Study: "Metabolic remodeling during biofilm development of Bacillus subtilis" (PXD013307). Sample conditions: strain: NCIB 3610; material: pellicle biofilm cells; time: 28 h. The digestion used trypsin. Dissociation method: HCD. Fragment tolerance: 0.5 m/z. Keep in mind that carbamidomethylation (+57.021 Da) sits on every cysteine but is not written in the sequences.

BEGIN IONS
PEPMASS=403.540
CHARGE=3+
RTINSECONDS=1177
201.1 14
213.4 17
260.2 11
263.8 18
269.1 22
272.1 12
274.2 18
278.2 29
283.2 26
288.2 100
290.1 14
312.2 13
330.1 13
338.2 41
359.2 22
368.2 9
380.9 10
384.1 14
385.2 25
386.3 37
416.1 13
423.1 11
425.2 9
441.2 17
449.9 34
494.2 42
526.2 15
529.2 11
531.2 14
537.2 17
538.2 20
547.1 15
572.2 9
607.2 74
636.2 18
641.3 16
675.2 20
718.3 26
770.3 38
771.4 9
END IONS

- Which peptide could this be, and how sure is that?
  FYKEDTHIR
Match probability: 0.99

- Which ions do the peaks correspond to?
  288.2 = y2 | 425.2 = y3 | 526.2 = y4 | 263.8 = y4++ | 641.3 = y5 | 770.3 = y6 | 449.9 = y7++ | 531.2 = y8++ | 283.2 = a2 | 771.4 = y6 iso1

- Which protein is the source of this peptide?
  LexA repressor (lexA, P31080), residues 167 to 175.

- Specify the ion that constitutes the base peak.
  Ion y2 is the peak at m/z 288.2: the last 2 residues (IR), charge 1+.